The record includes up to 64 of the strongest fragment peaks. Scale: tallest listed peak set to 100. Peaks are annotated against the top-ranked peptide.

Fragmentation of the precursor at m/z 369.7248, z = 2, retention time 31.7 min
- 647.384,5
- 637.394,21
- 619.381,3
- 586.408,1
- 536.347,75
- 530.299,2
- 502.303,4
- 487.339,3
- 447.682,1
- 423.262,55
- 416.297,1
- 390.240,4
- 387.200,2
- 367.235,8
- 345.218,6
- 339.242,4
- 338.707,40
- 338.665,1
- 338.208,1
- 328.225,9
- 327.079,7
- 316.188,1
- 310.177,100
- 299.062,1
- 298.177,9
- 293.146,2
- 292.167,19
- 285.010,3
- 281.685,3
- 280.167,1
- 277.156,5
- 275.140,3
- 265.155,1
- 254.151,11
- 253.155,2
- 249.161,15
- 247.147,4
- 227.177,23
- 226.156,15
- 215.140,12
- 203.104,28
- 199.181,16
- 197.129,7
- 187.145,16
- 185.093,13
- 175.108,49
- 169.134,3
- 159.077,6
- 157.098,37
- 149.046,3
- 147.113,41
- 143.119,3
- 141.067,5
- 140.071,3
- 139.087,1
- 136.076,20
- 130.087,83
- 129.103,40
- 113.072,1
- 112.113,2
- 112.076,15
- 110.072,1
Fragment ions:
y1-H2O: 129.103
y1-NH3: 130.087
Imm-Y: 136.076
y1: 147.113
a2: 175.108
b2-H2O: 185.093
internal TI-CO: 187.145
internal TI-H2O: 197.129
internal IL-CO: 199.181
b2: 203.104
internal TI: 215.140
internal IL: 227.177
internal LY-CO: 249.161
internal LY: 277.156
y2-H2O: 292.167
b3-H2O: 298.177
y2: 310.177
b3: 316.188
internal TIL: 328.225
internal ILY: 390.240
y3: 423.262
y4: 536.347
y5-H2O: 619.381
y5: 637.394
Putative peptide: TTILYK, probability 70%; or TTLLYK, probability 30%
The sequence fits with Ile and with Leu.
Observed mass: 737.435 Da

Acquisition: Sampled organism(s): Homo sapiens. Proteolysis was carried out with trypsin. Ion dissociation was performed by HCD.